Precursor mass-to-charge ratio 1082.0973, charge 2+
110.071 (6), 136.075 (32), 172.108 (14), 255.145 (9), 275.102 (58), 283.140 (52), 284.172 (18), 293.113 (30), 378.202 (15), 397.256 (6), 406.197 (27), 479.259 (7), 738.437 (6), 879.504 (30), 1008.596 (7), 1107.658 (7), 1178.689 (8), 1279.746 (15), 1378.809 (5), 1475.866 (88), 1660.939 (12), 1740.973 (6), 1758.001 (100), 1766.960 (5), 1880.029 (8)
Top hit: [Acetyl]-SYIPGQPVTAVVQRVEIHK
Probability correct: 0.99
Modified residues: acetylation on the N-terminus
Calculated monoisotopic mass: 2162.1848 Da
Error: -2.2 ppm
Matched intensity: 95%
Source protein: Tax1-binding protein 3 (TAX1BP3, O14907)
Species: Homo sapiens
Precursor neutral mass: 2162.180 Da
Interpreted peaks: {"y16": 1758.001, "y13": 1475.866, "b2-18": 275.102, "internal PGQ": 283.140, "imm. Y": 136.075, "y16^2": 879.504, "b2": 293.113, "b3": 406.197, "y2": 284.172, "y11": 1279.746, "a3": 378.202, "y15": 1660.939, "y10": 1178.689, "b17": 1880.029, "y8": 1008.596, "internal VEIH": 479.259, "y9": 1107.658, "y16-17": 1740.973, "y3": 397.256, "imm. H": 110.071, "y13^2": 738.437, "y12": 1378.809}

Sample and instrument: Species of origin: Homo sapiens. Cleaved with trypsin. Frag. method: HCD.